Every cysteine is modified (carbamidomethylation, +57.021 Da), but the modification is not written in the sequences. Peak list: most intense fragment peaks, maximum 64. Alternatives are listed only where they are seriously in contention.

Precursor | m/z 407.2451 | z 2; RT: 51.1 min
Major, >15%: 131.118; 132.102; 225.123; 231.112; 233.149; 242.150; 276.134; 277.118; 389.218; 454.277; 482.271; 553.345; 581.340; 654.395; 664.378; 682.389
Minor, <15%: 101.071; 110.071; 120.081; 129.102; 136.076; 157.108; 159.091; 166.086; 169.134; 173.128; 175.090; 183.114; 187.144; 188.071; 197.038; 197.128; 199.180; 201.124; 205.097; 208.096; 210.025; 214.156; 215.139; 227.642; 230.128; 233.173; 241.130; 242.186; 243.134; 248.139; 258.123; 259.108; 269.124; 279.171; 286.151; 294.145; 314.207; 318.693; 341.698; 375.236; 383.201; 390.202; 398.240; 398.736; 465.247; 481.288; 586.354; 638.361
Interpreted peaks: y1 (132.102) | y2 (233.149) | b2 (286.151) | b3 (383.201) | b4 (482.271) | b5 (581.340) | b6 (682.389) | b6²⁺ (341.698) | y2-H2O (215.139) | y3-H2O (314.207) | b2-NH3 (269.124) | b4-NH3 (465.247) | b6-H2O (664.378) | a4 (454.277) | a5 (553.345) | a6 (654.395) | prec-H2O²⁺ (398.240) | prec-NH3²⁺ (398.736) | internal PV-CO (169.134) | internal VT-CO (173.128) | internal VT-H2O (183.114) | internal PV (197.128) | internal VT (201.124)
Candidate: REPVVTL, probability 99%
Calculated mass: 812.4756 Da; Error: +0.1 ppm; Explained intensity: 56%; Observed mass: 812.476 Da

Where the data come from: Species: Homo sapiens. Sample details: material: prefrontal cortex, sarkosyl-insoluble filament extract; clinical group: FTLD-TDP type C; extract: sarkosyl-insoluble, chymotrypsin digest; fraction: 1. The sample was digested using chymotrypsin. Data were collected with HCD fragmentation on Q Exactive Plus.